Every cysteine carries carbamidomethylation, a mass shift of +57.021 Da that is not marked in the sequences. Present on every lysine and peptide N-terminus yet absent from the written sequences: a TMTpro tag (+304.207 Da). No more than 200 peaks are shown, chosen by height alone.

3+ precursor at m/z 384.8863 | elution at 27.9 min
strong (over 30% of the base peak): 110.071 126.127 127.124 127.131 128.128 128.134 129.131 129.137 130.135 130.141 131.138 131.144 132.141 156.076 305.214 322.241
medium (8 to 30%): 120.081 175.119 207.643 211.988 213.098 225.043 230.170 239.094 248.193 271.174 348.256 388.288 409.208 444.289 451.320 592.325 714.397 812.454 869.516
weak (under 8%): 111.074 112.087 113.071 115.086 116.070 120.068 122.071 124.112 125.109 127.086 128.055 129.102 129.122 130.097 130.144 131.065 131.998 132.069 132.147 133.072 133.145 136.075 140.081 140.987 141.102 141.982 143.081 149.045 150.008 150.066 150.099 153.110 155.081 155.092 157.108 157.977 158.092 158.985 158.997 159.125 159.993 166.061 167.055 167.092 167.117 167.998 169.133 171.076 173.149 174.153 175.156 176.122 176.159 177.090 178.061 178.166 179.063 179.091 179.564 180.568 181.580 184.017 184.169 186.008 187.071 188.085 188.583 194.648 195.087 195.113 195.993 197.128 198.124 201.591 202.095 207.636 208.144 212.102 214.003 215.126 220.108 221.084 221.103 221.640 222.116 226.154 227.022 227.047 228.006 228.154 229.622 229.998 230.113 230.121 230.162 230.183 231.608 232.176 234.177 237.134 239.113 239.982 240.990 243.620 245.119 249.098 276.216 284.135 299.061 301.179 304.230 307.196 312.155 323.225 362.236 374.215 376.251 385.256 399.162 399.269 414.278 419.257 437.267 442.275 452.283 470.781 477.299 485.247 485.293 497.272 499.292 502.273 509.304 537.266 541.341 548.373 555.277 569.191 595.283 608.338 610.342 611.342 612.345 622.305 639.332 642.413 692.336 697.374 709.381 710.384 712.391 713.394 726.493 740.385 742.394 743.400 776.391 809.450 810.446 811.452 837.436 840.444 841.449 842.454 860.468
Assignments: y1+ at 156.076 | y2+ at 213.098 | y3+ at 284.135 | y4+ at 399.162 | y6+ at 595.283 | y7+ at 692.336 | b5+ at 869.516 | b6++ at 470.781 | b7++ at 499.292 | y2-H2O+ at 195.087 | b2-NH3+ at 541.341 | b2-NH3++ at 271.174 | internal PVD at 312.155 | internal PPVD at 409.208 | internal PPVDAG at 537.266 | immonium H at 110.071 | immonium R-NH3 at 112.087 | tag ion at 305.214 | reporter at 126.127 | reporter at 127.124 | reporter at 127.131 | reporter at 128.128 | reporter at 128.134 | reporter at 129.131 | reporter at 129.137 | reporter at 130.135 | reporter at 130.141 | reporter at 130.144 | reporter at 131.138 | reporter at 131.144 | reporter at 132.141 | reporter at 132.147 | reporter at 133.145 | immonium H 13C at 111.074
Sequence: RPPVDAGH, 99%
Chemical formula: C44[13C]7H82N14[15N]2O14
Mass error: -0.1 ppm
Explained intensity: 64%
Bond coverage: 6 of 7
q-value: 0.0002
From protein: Small integral membrane protein 13 (Smim13, E9Q942)
Measured neutral mass: 1151.637 Da
Residues whose order the peaks leave open: P3-V4

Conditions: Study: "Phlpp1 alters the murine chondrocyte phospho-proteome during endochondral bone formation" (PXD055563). The sample was sourced from Mus musculus. Recorded for this sample: material: chondrocytes; extract: total protein (unenriched); fraction: 07. Proteins were proteolysed with trypsin. Data were collected on Orbitrap Fusion Lumos.